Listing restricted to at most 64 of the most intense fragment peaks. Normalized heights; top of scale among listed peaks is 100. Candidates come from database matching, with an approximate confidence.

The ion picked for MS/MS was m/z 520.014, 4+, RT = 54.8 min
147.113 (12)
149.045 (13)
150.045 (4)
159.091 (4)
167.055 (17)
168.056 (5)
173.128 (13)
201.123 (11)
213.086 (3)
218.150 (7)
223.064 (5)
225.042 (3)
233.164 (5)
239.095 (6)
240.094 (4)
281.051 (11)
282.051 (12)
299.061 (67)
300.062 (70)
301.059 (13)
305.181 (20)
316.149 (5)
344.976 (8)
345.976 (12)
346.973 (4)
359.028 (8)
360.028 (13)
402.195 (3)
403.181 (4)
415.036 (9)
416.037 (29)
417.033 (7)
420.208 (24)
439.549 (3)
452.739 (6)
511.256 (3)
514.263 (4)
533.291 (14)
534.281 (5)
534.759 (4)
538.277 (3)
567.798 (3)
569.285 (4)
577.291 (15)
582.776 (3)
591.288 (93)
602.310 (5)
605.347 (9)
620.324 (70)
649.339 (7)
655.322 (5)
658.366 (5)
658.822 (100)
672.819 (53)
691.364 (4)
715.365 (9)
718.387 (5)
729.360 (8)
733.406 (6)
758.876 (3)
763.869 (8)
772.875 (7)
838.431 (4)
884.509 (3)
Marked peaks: [(147.113, "y1"), (218.150, "y2"), (305.181, "y3"), (420.208, "y4"), (533.291, "y5"), (620.324, "y6"), (733.406, "y7"), (655.322, "y16^3"), (514.263, "b4"), (452.739, "b7^2"), (591.288, "b9^2"), (672.819, "b10^2"), (729.360, "b11^2"), (772.875, "b12^2"), (201.123, "y2-NH3"), (402.195, "y4-H2O"), (403.181, "y4-NH3"), (602.310, "y6-H2O"), (582.776, "b9-NH3^2"), (763.869, "b12-H2O^2"), (316.149, "int. SLD")]
Shortlist:
* LERDFSRYNYLSLDSAK [confident]
Elemental formula: C92H141N25O30
Monoisotopic mass: 2076.0276 Da
From protein: Unconventional myosin-Ib (Myo1b, P46735)
Location: 225-241
Taxon: Mus musculus
Order not shown by the fragments: E2-D4, F5-R7, Y8-N9

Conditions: The sample was prepared from Mus musculus. The peptides come from proteins digested with trypsin. The fragmentation method was HCD, and the measurements were made on Q Exactive HF-X.